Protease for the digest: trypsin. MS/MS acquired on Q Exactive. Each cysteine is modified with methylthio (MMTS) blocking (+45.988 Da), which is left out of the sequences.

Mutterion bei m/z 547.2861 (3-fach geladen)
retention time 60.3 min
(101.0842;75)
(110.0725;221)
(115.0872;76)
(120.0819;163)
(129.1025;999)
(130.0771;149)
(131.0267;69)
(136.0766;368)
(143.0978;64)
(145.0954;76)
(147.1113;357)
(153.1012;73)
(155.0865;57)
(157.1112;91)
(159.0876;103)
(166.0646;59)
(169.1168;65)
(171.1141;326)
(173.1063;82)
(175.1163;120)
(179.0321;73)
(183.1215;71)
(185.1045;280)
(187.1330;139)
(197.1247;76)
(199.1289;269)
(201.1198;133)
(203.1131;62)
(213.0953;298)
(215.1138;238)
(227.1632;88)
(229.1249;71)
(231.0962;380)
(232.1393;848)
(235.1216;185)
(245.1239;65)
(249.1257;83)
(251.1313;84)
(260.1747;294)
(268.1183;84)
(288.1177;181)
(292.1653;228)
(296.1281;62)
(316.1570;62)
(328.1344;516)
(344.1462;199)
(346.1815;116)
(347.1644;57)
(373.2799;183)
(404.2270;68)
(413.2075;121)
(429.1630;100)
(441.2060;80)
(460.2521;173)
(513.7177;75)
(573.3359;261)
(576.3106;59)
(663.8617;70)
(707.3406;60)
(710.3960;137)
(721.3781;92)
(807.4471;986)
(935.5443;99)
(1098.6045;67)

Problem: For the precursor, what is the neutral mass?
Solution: A neutral mass of 1638.836 Da follows from (m/z − 1.00728) × 3.

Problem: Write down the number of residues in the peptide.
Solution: 14 residues in total.

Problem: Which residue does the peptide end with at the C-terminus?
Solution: That is arginine (R).

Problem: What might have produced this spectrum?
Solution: TPDDIYKPHLLDGR
Posterior probability: 99%

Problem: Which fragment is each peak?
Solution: 110.07: Imm-H, 136.08: Imm-Y, 171.11: a2, 175.12: y1, 215.11: y2-NH3, 232.14: y2, 296.13: b3-H2O, 344.15: internal DDI, 347.16: y3, 404.23: y7++, 429.16: b4, 460.25: y4, 573.34: y5, 576.31: internal PHLLD, 663.86: y11++, 710.40: y6, 721.38: y12++, 807.45: y7, 935.54: y8, 1098.60: y9

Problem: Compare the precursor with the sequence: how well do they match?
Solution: Theoretical m/z = 547.2861, thus error = -0.1 ppm.

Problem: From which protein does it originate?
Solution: 26S proteasome non-ATPase regulatory subunit 2 homolog (LOC102586490, M1AJV5), residues 346 to 359.